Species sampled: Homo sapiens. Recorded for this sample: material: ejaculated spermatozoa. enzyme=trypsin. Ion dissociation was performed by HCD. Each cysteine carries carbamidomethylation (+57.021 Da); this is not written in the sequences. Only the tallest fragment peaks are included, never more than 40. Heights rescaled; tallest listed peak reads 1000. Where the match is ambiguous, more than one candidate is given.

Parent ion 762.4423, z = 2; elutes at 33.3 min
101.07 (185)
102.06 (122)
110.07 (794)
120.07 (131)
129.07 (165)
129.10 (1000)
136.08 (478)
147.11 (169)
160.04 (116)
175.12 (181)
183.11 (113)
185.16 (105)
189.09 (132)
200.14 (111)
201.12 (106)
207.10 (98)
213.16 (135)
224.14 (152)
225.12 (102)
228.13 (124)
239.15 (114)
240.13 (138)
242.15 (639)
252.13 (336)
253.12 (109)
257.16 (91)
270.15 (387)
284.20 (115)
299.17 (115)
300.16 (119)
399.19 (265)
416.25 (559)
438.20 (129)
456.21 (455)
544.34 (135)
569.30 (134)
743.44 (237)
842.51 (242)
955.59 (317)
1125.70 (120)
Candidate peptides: {"(ac)-NLEGIIVAQKPATK": 0.99}
Mods: acetylation on the N-terminus | Elemental formula: C68H118N18O21 | Monoisotopic mass: 1522.8719 Da | Precursor error: -1.2 ppm | Source protein: Transmembrane and coiled-coil domain-containing protein 2 (TMCO2, Q7Z6W1) | Position in protein: 142-155 | Observed mass: 1522.870 Da | Stretches of unproven order: N1-L2, A8-Q9, P11-T13
Assigned peaks:
101.07	Q immonium
102.06	E immonium
129.07	a(1)
129.10	y(1)-H2O
147.11	y(1)
185.16	internal IV-CO
213.16	internal IV
242.15	a(2)
252.13	b(2)-H2O
253.12	b(2)-NH3
257.16	internal QK
270.15	b(2)
284.20	internal GII
299.17	internal VAQ
300.16	internal LEG
399.19	b(3)
416.25	y(4)
438.20	b(4)-H2O
456.21	b(4)
544.34	y(5)
569.30	b(5)
743.44	y(7)
842.51	y(8)
955.59	y(9)
1125.70	y(11)